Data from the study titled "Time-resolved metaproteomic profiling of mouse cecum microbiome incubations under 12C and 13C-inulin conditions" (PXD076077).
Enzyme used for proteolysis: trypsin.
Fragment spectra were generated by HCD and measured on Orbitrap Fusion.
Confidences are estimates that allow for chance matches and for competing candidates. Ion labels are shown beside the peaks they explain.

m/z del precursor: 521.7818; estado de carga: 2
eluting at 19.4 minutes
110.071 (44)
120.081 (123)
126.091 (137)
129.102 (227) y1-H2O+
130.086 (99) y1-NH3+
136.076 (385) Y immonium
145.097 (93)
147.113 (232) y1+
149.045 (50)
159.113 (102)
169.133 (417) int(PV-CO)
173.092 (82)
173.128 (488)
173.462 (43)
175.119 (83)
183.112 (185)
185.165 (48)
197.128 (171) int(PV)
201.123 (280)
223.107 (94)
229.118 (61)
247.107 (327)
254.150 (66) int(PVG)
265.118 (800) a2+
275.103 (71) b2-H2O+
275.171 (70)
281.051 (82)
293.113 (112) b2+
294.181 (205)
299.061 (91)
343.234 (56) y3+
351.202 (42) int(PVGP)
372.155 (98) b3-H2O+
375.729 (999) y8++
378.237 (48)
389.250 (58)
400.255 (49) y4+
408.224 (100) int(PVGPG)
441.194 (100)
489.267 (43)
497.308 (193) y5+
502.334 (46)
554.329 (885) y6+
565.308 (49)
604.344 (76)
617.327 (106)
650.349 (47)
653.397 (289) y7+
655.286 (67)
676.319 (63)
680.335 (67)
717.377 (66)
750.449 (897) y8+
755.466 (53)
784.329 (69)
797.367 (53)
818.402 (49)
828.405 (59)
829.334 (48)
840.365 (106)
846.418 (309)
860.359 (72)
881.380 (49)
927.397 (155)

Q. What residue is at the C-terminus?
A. K, that is, lysine.

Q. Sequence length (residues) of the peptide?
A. It has 10 residues.

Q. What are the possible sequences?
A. EYPVGPGPVK, 0.99

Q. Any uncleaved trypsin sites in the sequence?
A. There are none.